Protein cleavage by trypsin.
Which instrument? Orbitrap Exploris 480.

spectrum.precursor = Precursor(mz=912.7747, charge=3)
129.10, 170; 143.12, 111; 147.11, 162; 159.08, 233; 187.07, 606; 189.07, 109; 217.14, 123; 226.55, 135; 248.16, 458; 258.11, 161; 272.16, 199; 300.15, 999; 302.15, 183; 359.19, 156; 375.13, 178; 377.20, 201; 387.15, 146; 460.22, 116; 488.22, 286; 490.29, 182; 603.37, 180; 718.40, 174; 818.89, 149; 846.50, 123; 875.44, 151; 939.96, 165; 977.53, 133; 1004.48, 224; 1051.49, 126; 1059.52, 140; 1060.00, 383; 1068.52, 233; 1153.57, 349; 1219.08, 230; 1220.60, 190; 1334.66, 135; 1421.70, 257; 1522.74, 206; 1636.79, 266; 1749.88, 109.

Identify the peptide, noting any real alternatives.
DAIMGIQEELNTSNNEMKDLLETK (very strong, 99%)

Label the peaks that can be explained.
{"y1-H2O": 129.10, "y1": 147.11, "a2": 159.08, "b2": 187.07, "internal MG": 189.07, "y2": 248.16, "internal QE": 258.11, "a3": 272.16, "b3": 300.15, "internal IMG": 302.15, "y3-H2O": 359.19, "internal NEM": 375.13, "y3": 377.20, "internal QEE": 387.15, "a5": 460.22, "b5": 488.22, "y4": 490.29, "y5": 603.37, "y6": 718.40, "y14^2": 818.89, "y7": 846.50, "y15^2": 875.44, "y16^2": 939.96, "y8": 977.53, "y17^2": 1004.48, "y18-NH3^2": 1060.00, "y18^2": 1068.52, "y20^2": 1153.57, "y21^2": 1219.08, "y11": 1334.66, "y12": 1421.70, "y13": 1522.74, "y14": 1636.79, "y15": 1749.88}

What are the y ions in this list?
y1, y2, y3, y4, y5, y6, y7, y8, y11, y12, y13, y14, y15, y16, y17, y18, y20 and y21.